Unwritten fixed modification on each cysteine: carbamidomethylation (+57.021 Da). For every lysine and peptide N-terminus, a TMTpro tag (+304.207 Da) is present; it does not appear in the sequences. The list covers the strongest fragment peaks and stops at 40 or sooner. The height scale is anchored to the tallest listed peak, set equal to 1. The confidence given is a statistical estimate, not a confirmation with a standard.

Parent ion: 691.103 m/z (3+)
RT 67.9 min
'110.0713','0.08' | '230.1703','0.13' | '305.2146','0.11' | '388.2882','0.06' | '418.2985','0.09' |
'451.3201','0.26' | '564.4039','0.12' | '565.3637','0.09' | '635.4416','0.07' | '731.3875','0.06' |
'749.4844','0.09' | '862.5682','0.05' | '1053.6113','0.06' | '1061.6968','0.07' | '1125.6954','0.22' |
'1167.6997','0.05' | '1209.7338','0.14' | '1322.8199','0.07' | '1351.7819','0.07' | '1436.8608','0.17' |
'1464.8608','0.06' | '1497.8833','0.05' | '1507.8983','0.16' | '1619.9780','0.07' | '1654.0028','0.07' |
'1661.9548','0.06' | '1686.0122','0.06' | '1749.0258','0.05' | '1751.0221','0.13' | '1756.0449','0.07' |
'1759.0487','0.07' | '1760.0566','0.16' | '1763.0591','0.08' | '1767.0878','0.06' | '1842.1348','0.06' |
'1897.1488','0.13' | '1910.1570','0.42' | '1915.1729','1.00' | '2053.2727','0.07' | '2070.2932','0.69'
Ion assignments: {"whole tag": 305.2146, "b1": 418.2985, "y1": 451.3201, "y2": 564.4039, "y3": 635.4416, "y4": 749.4844, "y5": 862.5682, "b5": 1209.7338, "b6": 1322.8199, "b7": 1436.8608, "b8": 1507.8983, "y9": 1654.0028}
Sequences that fit: {"ITKEELNALK": 0.99}
Modifications: only the fixed ones
Formula: C75[13C]21H166N16[15N]6O26
Monoisotopic mass: 2070.2870 Da
Intensity explained: 25%
Residues whose order the peaks leave open: T2-E5

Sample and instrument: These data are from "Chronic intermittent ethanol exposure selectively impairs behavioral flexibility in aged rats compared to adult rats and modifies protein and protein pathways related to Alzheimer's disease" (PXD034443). Organism of origin: Rattus norvegicus. The sample: material: hippocampus; time: young adult (8 weeks old at start); tmt mix: ethanol gavage and water gavage rats; fraction: 12. Digested with trypsin. Data were collected on Q Exactive HF.